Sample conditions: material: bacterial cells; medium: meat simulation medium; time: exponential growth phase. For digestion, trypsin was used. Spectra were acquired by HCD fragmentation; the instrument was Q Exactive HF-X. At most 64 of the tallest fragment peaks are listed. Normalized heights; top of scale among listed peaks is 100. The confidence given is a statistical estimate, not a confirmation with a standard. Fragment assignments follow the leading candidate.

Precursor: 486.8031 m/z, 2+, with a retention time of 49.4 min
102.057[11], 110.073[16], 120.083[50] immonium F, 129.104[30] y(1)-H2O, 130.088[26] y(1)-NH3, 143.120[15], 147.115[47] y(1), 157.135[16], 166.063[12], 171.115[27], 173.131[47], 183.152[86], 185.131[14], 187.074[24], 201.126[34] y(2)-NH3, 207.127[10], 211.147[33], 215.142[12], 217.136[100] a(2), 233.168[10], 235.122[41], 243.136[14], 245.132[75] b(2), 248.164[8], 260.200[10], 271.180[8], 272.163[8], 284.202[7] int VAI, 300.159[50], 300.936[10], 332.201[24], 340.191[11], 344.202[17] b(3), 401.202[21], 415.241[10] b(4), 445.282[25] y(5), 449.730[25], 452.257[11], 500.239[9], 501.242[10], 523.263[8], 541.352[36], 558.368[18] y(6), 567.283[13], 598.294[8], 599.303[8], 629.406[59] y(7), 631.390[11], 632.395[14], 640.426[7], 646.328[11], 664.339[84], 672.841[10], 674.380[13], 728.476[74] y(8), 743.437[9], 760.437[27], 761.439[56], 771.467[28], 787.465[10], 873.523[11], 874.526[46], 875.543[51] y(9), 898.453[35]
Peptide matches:
1. PFVAIIGGAK (99%)
Monoisotopic mass: 971.5804 Da | Error: +11.5 ppm | Cleavages seen: 6 of 9 | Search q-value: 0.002 | Precursor neutral mass: 971.592 Da | Residues the ladder does not order: I6-A9